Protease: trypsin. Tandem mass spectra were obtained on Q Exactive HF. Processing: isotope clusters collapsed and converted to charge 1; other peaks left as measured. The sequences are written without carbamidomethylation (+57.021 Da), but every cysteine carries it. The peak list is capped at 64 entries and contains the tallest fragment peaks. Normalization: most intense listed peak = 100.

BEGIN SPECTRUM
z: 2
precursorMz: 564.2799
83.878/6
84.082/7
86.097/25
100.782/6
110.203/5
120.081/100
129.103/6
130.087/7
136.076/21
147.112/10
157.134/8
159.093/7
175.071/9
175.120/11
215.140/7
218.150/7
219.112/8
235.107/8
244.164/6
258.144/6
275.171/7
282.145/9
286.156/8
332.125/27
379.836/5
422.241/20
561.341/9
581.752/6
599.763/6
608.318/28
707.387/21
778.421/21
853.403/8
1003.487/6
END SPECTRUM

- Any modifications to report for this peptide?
  Nope.

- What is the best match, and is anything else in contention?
  DSFAVWFQK (near certain, 99%)

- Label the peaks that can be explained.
  120.08: imm(F)
608.32: y4
332.13: b3-H2O
707.39: y5
778.42: y6
422.24: y3
147.11: y1
175.07: a2
235.11: internal SF
219.11: internal FA
286.16: internal VW
159.09: imm(W)
84.08: imm(K-NH3)
275.17: y2
130.09: y1-NH3
258.14: y2-NH3
129.10: y1-H2O

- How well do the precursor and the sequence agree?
  theoretical_mz=564.2796; error=+0.4 ppm.

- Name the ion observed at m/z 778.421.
  m/z 778.421 corresponds to y6, i.e. the last 6 residues (AVWFQK), charge 1+.